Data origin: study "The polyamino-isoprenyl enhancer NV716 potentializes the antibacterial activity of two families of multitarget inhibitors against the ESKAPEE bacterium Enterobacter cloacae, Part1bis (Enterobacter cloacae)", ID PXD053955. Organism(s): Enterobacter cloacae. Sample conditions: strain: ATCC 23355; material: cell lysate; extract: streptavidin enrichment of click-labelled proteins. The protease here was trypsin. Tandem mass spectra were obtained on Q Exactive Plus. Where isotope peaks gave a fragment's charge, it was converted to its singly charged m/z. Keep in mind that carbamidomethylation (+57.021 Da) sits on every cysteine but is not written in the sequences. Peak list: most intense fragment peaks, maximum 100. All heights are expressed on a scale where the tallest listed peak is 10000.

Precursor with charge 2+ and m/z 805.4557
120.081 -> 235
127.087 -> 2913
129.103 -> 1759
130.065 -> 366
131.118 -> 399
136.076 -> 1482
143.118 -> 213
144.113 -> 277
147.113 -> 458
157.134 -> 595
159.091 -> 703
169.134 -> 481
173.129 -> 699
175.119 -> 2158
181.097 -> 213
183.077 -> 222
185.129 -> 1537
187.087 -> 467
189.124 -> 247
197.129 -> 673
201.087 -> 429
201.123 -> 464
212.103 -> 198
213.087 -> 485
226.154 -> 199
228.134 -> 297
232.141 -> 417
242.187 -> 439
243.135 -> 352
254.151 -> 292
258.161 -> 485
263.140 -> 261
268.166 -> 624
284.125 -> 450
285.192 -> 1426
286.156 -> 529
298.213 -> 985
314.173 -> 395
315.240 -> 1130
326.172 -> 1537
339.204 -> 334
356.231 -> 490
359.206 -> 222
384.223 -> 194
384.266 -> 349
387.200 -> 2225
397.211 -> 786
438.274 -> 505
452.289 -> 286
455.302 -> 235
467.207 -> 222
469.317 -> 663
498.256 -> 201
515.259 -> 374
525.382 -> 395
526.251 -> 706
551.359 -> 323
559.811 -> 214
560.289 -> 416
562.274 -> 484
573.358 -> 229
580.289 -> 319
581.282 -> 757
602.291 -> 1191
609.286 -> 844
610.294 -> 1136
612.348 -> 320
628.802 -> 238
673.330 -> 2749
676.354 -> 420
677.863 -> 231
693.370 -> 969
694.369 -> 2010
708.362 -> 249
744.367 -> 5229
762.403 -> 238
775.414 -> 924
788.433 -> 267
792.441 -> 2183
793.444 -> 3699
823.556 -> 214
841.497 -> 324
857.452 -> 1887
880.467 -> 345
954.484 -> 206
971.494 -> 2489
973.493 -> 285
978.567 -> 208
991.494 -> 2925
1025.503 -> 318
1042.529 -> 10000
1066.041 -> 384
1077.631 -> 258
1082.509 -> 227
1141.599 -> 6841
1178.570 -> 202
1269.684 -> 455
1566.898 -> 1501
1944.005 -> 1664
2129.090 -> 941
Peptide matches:
#1 LALK(carb)VANLAASQPDR | probable
Elemental formula: C69H120N22O22; Calculated monoisotopic mass: 1608.8948 Da; Mass error: +1.3 ppm; Bonds covered: 12 of 14; Protein match: Glycine--tRNA ligase beta subunit (glyS, A0AB37VI91)
Explained peaks: a2 157.134, y1 175.119, b2 185.129, PD internal 213.087, NL internal 228.134, LK(carb) internal 285.192, b3 298.213, ALK(carb) internal 356.231, y3 387.200, b4-NH3 452.289, ALK(carb)V internal 455.302, b4 469.317, y4 515.259, b5-NH3 551.359, y5 602.291, y6 673.330, y7 744.367, y8 857.452, y9 971.494, y10-NH3 1025.503, y10 1042.529, y11 1141.599